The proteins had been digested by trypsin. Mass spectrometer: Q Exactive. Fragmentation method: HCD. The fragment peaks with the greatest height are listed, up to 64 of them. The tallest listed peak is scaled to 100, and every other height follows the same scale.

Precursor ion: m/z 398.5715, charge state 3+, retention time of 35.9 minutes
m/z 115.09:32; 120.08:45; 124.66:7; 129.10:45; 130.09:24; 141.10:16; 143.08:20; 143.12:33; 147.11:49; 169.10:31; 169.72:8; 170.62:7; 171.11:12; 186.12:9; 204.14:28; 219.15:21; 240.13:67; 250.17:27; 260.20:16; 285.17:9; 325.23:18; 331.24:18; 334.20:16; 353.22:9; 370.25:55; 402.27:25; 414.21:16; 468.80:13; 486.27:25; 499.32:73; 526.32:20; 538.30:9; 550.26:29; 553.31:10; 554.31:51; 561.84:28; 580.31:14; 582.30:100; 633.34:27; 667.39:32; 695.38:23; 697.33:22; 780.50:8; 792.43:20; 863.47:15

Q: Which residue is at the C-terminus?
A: Lysine [K].

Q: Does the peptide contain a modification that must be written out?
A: Nope.

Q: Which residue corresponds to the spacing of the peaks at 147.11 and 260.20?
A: Peak-to-peak difference 113.09; matches leucine or isoleucine (L/I), residue mass 113.08.

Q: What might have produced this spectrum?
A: {"AADRPALPAALK": "99%"}

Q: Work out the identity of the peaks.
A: a2 (115.09) | y1-H2O (129.10) | y1-NH3 (130.09) | int. PA-CO (141.10) | b2 (143.08) | y1 (147.11) | int. PA (169.10) | int. PAA (240.13) | y5 2+ (250.17) | y2 (260.20) | y3 (331.24) | int. ALPA (353.22) | y4 (402.27) | b4 (414.21) | y9 2+ (468.80) | y5 (499.32) | y10 2+ (526.32) | a6 (554.31) | y11 2+ (561.84) | b6 (582.30) | a7 (667.39) | b7 (695.38) | y8 (780.50) | b8 (792.43) | b9 (863.47)

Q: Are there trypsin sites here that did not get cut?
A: None were missed.

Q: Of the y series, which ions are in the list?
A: y1, y2, y3, y4, y5, y8, y9, y10 and y11.

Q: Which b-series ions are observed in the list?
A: b2, b4, b6, b7, b8 and b9.

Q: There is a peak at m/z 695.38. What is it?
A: The peak at m/z 695.38 is b7: the first 7 residues (AADRPAL), charge 1+.